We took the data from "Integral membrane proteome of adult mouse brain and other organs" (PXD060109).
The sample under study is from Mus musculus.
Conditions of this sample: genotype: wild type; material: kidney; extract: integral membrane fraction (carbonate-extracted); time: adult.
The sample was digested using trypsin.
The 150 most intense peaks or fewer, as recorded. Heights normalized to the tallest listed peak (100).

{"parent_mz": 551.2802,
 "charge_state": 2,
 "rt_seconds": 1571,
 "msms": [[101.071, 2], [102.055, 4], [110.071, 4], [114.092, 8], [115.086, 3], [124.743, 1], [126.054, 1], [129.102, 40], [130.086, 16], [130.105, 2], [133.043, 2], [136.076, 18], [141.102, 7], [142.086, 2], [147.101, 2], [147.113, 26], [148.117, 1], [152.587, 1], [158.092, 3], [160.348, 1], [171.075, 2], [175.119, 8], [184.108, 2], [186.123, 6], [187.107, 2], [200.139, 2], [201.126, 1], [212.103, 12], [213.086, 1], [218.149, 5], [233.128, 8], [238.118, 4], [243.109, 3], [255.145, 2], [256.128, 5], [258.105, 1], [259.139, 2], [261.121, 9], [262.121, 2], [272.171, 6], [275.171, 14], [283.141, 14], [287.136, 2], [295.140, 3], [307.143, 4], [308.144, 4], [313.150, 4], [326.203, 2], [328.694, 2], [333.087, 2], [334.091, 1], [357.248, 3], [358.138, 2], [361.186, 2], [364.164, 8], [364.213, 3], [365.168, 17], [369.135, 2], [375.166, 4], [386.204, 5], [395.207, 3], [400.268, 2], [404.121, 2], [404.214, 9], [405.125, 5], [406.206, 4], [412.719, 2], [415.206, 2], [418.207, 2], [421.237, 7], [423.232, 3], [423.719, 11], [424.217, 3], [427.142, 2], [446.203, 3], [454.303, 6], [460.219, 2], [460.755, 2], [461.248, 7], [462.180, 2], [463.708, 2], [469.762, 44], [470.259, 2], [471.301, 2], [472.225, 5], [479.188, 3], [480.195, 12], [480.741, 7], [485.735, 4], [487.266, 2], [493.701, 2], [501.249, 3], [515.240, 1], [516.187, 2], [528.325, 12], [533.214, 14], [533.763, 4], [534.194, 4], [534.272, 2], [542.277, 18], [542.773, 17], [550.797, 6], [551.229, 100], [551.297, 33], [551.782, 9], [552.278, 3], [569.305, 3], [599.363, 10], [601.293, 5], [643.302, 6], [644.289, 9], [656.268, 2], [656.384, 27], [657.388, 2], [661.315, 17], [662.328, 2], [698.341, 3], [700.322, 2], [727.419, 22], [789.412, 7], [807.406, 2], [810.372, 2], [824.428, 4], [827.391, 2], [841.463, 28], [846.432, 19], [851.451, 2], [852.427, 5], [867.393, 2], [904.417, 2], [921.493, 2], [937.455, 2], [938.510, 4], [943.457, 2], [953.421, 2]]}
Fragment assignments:
y1 +K	147.113
y2 +A	218.149
y3 +G	275.171
y4 +E	404.214
y6 +QE	661.315
y7 +K	789.412
y7 2+	395.207
y8 +G	846.432
y8 2+	423.719
y9 2+ +N	480.741
b1 +[Formyl]-I	142.086
b2 +N	256.128
b3 +G	313.150
b5 +KQ	569.305
b6 +E	698.341
b7 +E	827.391
y1-H2O	129.102
y1-NH3	130.086
y2-H2O	200.139
y2-NH3	201.126
y4-H2O	386.204
y6-H2O	643.302
y6-NH3	644.289
y8-NH3 2+	415.206
y9-NH3	943.457
y9-NH3 2+	472.225
b2-H2O	238.118
b3-H2O	295.140
b4-H2O	423.232
a1	114.092
p-H2O 2+	542.277
imm(Q)	101.071
imm(E)	102.055
y1-H2O M+1	130.105
y1 M+1	148.117
y8 2+ M+1	424.217
First choice: [Formyl]-INGKQEEGAK 90%
Elemental formula: C45H76N14O18; Monoisotopic mass: 1100.5462 Da; Error: -0.3 ppm; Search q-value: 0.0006; Protein: Solute carrier family 22 member 6 (Slc22a6, Q8VC69); Taxon: Mus musculus; Neutral mass: 1100.546 Da; Stretches of unproven order: none